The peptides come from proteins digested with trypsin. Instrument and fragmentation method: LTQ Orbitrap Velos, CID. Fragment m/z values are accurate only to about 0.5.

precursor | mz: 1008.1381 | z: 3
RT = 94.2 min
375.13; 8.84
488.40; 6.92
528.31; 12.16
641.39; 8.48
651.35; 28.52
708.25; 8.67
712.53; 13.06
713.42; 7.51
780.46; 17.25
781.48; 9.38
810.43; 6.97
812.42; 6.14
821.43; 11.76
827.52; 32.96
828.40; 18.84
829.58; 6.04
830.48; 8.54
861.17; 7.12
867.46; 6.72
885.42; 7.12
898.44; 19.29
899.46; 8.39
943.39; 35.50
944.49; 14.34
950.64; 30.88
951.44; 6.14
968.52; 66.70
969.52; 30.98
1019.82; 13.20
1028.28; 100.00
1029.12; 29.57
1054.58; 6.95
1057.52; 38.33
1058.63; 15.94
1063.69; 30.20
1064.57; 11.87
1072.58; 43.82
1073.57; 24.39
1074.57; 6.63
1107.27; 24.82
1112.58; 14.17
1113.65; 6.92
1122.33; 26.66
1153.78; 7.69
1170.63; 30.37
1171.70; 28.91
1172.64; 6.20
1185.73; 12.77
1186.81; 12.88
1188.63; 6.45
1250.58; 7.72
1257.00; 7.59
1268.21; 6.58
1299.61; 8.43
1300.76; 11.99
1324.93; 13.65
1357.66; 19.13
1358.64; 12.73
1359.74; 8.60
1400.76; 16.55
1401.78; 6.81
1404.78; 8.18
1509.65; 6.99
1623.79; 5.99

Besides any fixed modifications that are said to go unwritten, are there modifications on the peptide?
Nope.

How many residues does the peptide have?
It contains 27 residues.

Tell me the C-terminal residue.
K (lysine).

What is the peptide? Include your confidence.
YEFAGLESAPGQDSGLTELNYEYLNNK (confidence 99%)

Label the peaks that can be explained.
ion	m/z
y3	375.13
y4	488.40
y5	651.35
y6	780.46
y7	943.39
y8	1057.52
y9	1170.63
y10	1299.61
y11	1400.76
y18++	1028.28
y19++	1063.69
y20++	1107.27
b7	810.43
b9	968.52
b12	1250.58
b15	1509.65
b21++	1122.33
b22++	1186.81
b23++	1268.21
b24++	1324.93
y19-H2O++	1054.58
y6 isotope	781.48
y7 isotope	944.49
b9 isotope	969.52
y8 isotope	1058.63
y11 isotope	1401.78

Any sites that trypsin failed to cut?
No missed sites.

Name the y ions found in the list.
y3, y4, y5, y6, y7, y8, y9, y10, y11, y18, y19 and y20.

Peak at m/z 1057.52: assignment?
m/z 1057.52 is assigned as y8, that is, the last 8 residues (NYEYLNNK), charge 1+.